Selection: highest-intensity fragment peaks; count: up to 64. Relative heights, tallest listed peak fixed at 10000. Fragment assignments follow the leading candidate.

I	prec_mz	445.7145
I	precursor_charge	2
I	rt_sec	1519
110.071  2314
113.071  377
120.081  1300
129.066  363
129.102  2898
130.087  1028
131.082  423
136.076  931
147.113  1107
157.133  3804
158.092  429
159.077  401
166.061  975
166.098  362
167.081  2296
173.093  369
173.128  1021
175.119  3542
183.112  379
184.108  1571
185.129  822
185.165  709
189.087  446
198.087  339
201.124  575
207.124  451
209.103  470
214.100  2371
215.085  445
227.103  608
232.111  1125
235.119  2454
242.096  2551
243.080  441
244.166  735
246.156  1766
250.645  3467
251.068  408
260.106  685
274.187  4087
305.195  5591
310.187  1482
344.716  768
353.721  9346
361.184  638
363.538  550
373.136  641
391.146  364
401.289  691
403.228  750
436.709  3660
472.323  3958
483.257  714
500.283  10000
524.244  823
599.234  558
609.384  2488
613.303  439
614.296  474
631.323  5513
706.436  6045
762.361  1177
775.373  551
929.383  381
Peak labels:
158.092,y1-NH3
175.119,y1
232.111,a2
242.096,b2-H2O
243.080,b2-NH3
250.645,y4²⁺
260.106,b2
274.187,y2
373.136,b3-H2O
391.146,b3
403.228,y3
436.709,parent-H2O²⁺
483.257,y4-NH3
500.283,y4
599.234,b5-H2O
614.296,y5-NH3
631.323,y5
762.361,y6
Peptide: QMMPEVR
Certainty: 99%
Modified residues: none; Chemical formula: C36H63N11O11S2; Error: -0.6 ppm; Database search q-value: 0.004; Observed mass: 889.414 Da; Cleavage: one end was not made by the enzyme; Order not fixed by the main ion series: none

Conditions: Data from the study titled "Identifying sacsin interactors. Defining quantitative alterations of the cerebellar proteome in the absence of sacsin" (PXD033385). Organisms in this study: Homo sapiens and Mus musculus. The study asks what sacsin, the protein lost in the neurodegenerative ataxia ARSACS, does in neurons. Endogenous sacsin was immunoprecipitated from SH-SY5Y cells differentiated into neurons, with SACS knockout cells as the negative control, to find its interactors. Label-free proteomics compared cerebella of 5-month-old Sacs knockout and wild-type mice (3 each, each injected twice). Sample details: strain: C57BL/6; material: cerebellum; genotype: Sacs knockout; extract: whole tissue lysate (8 M urea); method: Orbitrap Exploris 480. The peptides result from digestion with trypsin. Fragmentation type: HCD.